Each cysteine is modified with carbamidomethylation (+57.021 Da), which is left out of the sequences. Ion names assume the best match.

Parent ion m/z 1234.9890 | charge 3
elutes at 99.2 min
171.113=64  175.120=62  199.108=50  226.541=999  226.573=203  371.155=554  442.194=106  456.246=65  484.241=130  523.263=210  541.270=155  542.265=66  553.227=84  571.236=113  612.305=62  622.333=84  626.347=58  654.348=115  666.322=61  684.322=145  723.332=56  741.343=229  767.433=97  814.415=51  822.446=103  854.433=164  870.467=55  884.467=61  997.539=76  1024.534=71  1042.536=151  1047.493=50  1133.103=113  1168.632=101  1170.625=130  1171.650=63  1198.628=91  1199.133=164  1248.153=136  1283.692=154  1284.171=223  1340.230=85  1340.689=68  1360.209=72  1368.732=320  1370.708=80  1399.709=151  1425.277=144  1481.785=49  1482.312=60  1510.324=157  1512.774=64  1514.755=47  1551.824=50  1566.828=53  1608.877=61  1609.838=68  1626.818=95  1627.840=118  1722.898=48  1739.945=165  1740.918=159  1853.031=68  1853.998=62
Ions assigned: [(175.120, "y1 +R"), (523.263, "y4 +AYN"), (622.333, "y5 +V"), (822.446, "y7 +TV"), (1042.536, "y9 +GY"), (1170.625, "y10 +K"), (1399.709, "y12 +ND"), (1512.774, "y13 +I"), (1626.818, "y14 +N"), (870.467, "y15++ +L"), (1133.103, "y20++"), (1198.628, "y21++ +M"), (1248.153, "y22++ +V"), (1283.692, "y23++ +A"), (1340.230, "y24++ +L"), (1368.732, "y25++ +G"), (1425.277, "y26++ +I"), (1510.324, "y28++ +GL"), (571.236, "b6"), (684.322, "b7 +I"), (741.343, "b8 +G"), (854.433, "b9 +L"), (1024.534, "b11 +IG"), (1722.898, "y15-NH3"), (1360.209, "y25-NH3++"), (553.227, "b6-H2O"), (666.322, "b7-H2O"), (723.332, "b8-H2O"), (171.113, "internal-IG"), (199.108, "internal-PT"), (371.155, "internal-PTGD"), (484.241, "internal-PTGDI"), (1199.133, "y21++ M+1")]
Interpretation: [+42.0106]-SAPTGDIGLIGLAVMGQNLILNINDKGYTVVAYNR
Chance of being right: 99%
Other possibilities: none close
Calculated monoisotopic mass: 3701.9451 Da; Mass error: +0.0 ppm; Explained intensity: 54%; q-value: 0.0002; Protein: 6-phosphogluconate dehydrogenase, decarboxylating (FOMPIDRAFT_1021897, S8G1G7)

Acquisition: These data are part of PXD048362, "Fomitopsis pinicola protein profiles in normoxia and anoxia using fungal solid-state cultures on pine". Derived from Fomitopsis pinicola. Enzyme used for proteolysis: trypsin. Recorded on Orbitrap Exploris 480.